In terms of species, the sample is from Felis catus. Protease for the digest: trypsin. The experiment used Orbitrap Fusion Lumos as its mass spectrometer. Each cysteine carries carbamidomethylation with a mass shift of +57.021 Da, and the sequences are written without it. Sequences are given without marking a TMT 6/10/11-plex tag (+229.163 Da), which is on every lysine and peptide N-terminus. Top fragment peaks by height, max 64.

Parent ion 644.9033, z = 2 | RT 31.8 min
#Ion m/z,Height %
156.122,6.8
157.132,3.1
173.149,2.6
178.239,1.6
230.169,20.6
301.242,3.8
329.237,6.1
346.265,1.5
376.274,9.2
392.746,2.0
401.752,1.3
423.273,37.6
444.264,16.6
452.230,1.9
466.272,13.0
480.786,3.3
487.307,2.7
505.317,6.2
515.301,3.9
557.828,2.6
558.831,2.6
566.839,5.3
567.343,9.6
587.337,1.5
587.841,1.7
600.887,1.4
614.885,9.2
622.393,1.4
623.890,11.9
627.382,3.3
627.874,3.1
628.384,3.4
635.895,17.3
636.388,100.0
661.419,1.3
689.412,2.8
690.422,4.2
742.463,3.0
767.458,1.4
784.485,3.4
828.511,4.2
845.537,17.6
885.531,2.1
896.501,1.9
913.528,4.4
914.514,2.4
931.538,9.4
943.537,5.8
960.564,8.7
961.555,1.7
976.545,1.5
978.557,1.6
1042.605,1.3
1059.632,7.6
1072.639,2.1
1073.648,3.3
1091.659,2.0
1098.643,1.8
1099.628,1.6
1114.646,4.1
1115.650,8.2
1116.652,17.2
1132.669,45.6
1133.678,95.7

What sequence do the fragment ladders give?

The precursor is at m/z 644.9033, its charge is 2+, and its neutral mass is 1287.792 Da.

Take water plus a proton (19.018) as the start and read the y series from the C-terminus:
y1 376.274: +357.256 = K(+229.16)
y2 505.317: +129.043 = E
y3 661.419: +156.102 = R
y5 845.537: +184.118 = maybe A + L/I; order not shown
y6 960.564: +115.027 = D
Gap from the last y ion to MH+: 328.24 = V with the terminal +229.16

Start at 1.007 (a proton) and follow the b series from the N-terminus:
b1 329.237: +328.230 = V with the terminal +229.16
b2 444.264: +115.027 = D
b3 515.301: +71.037 = A
b4 628.384: +113.083 = L/I
b5 784.485: +156.101 = R
b6 913.528: +129.043 = E
Mass difference, last b ion to MH+ minus H2O: 357.26 = K(+229.16)

The sequence assigned to this spectrum is VDALREK, and its computed mass is 1287.792 Da. These steps cannot tell L from I.

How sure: secure, 99%
Annotated peaks: 376.274 y1; 505.317 y2; 661.419 y3; 845.537 y5; 423.273 y5^2; 960.564 y6; 480.786 y6^2; 329.237 b1; 444.264 b2; 515.301 b3; 628.384 b4; 784.485 b5; 392.746 b5^2; 913.528 b6; 828.511 y5-NH3; 943.537 y6-NH3; 767.458 b5-NH3; 896.501 b6-NH3; 301.242 a1; 487.307 a3; 885.531 a6; 635.895 prec-H2O^2; 636.388 prec-NH3^2; 230.169 intact tag